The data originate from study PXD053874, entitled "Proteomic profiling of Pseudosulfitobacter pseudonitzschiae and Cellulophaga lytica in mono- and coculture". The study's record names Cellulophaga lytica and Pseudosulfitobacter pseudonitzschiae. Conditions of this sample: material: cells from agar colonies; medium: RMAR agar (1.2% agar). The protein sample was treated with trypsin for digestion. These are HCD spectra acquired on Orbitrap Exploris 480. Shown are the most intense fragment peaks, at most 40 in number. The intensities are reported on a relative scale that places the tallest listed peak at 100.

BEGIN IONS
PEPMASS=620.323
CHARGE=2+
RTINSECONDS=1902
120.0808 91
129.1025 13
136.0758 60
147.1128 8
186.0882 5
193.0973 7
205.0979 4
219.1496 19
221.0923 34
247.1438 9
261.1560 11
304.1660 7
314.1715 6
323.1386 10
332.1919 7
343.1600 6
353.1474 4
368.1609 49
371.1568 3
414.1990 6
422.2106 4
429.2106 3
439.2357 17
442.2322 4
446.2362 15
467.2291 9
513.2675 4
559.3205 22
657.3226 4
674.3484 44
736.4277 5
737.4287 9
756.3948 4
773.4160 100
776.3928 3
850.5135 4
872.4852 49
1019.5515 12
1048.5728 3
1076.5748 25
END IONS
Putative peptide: YGFVVDLNANK
Estimated confidence: high
Mods: none
Elemental formula: C57H86N14O17
Cleavages seen: 10 of 10
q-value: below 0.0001
From protein: Large ribosomal subunit protein uL23 (rplW, F0REZ4)
Location: 23-33
Taxon: Cellulophaga lytica
Precursor neutral mass: 1238.631 Da
What each peak is: 120.0808 [imm. F]; 129.1025 [y1-H2O]; 136.0758 [imm. Y]; 147.1128 [y1]; 186.0882 [internal NA]; 193.0973 [a2]; 205.0979 [internal GF]; 219.1496 [internal FV-CO]; 221.0923 [b2]; 247.1438 [internal FV]; 261.1560 [y2]; 304.1660 [internal GFV]; 314.1715 [internal VVD]; 332.1919 [y3]; 343.1600 [internal DLN]; 368.1609 [b3]; 414.1990 [internal DLNA]; 429.2106 [y4-NH3]; 439.2357 [a4]; 442.2322 [internal VDLN]; 446.2362 [y4]; 467.2291 [b4]; 559.3205 [y5]; 657.3226 [y6-NH3]; 674.3484 [y6]; 756.3948 [y7-NH3]; 773.4160 [y7]; 776.3928 [b7-H2O]; 872.4852 [y8]; 1019.5515 [y9]; 1076.5748 [y10]